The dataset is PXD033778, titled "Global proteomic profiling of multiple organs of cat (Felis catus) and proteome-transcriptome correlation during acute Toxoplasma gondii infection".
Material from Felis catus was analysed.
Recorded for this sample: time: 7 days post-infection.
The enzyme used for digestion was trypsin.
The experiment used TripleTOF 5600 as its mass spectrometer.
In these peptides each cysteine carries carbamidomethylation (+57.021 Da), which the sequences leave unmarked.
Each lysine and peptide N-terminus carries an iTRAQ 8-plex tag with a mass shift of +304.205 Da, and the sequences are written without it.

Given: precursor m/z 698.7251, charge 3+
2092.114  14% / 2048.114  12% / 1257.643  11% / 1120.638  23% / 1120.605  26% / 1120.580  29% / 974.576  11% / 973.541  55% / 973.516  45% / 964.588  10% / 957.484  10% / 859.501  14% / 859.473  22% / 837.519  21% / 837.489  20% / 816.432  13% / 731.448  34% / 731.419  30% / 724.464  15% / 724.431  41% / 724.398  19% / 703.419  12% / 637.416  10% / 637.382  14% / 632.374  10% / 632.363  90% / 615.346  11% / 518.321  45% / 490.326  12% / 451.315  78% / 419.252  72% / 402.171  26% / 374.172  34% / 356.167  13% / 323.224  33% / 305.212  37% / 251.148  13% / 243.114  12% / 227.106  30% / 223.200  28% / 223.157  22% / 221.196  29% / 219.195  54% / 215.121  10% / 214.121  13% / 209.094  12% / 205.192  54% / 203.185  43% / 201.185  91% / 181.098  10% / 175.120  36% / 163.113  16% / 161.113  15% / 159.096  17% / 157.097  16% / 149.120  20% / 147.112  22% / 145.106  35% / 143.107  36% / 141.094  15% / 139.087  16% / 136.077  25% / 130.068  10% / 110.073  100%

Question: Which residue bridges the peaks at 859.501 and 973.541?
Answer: The difference is 114.040, which corresponds to asparagine (N), residue mass 114.043.

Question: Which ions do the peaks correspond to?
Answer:
110.073  Imm-H
632.363  b3
451.315  y1
419.252  b1
973.541  b6
518.321  b2
724.431  y3
305.212  intact tag
731.448  b4
1120.605  b7
837.519  y4
859.501  b5
490.326  a2
974.576  y5
1257.643  b8
615.346  b3-NH3

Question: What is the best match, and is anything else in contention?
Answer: NVNVQNFHISWK
Reliability: confident
Other possibilities: none

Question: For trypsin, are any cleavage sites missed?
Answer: Missed cleavages: none.